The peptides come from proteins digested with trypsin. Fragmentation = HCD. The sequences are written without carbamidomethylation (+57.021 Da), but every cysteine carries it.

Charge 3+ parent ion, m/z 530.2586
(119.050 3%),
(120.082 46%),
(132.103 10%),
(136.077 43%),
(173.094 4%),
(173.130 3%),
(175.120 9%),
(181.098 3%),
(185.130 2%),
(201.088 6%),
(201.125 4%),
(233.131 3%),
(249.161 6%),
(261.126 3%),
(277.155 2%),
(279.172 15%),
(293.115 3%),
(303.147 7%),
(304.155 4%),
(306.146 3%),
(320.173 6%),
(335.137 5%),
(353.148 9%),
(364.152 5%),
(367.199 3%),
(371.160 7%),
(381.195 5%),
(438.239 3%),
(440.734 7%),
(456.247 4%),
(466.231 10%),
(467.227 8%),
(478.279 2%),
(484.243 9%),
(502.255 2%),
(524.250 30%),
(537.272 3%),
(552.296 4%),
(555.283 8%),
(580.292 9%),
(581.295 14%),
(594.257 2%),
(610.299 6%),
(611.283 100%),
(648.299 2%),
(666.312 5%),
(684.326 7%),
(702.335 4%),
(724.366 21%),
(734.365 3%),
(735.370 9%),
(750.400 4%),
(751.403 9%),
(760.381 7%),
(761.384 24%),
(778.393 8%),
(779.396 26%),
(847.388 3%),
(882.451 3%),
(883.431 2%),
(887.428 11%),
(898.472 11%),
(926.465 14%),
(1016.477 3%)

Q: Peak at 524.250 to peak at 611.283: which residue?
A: Measured gap 87.033 versus residue mass 87.032: a match to serine (S).

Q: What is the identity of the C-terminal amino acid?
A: Arginine (R).

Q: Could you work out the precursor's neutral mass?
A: A neutral mass of 1587.754 Da follows from (m/z − 1.00728) × 3.

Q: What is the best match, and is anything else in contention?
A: EASTIAEYISGYQ(deam)R
ID confidence: confident, 99%
Runners-up: none found

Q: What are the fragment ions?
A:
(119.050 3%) unassigned,
(120.082 46%) unassigned,
(132.103 10%) unassigned,
(136.077 43%) imm. Y,
(173.094 4%) a2,
(173.130 3%) IS-CO internal,
(175.120 9%) y1,
(181.098 3%) unassigned,
(185.130 2%) IA internal,
(201.088 6%) b2,
(201.125 4%) IS internal,
(233.131 3%) unassigned,
(249.161 6%) YI-CO internal,
(261.126 3%) unassigned,
(277.155 2%) YI internal,
(279.172 15%) unassigned,
(293.115 3%) EY internal,
(303.147 7%) unassigned,
(304.155 4%) unassigned,
(306.146 3%) y5(2+),
(320.173 6%) unassigned,
(335.137 5%) unassigned,
(353.148 9%) unassigned,
(364.152 5%) AEY internal,
(367.199 3%) unassigned,
(371.160 7%) b4-H2O,
(381.195 5%) unassigned,
(438.239 3%) unassigned,
(440.734 7%) unassigned,
(456.247 4%) unassigned,
(466.231 10%) unassigned,
(467.227 8%) y3,
(478.279 2%) unassigned,
(484.243 9%) b5-H2O,
(502.255 2%) b5,
(524.250 30%) y4,
(537.272 3%) unassigned,
(552.296 4%) unassigned,
(555.283 8%) b6-H2O,
(580.292 9%) unassigned,
(581.295 14%) unassigned,
(594.257 2%) y5-NH3,
(610.299 6%) unassigned,
(611.283 100%) y5,
(648.299 2%) unassigned,
(666.312 5%) unassigned,
(684.326 7%) b7-H2O,
(702.335 4%) b7,
(724.366 21%) y6,
(734.365 3%) unassigned,
(735.370 9%) unassigned,
(750.400 4%) unassigned,
(751.403 9%) unassigned,
(760.381 7%) unassigned,
(761.384 24%) unassigned,
(778.393 8%) unassigned,
(779.396 26%) unassigned,
(847.388 3%) b8-H2O,
(882.451 3%) unassigned,
(883.431 2%) unassigned,
(887.428 11%) y7,
(898.472 11%) unassigned,
(926.465 14%) unassigned,
(1016.477 3%) y8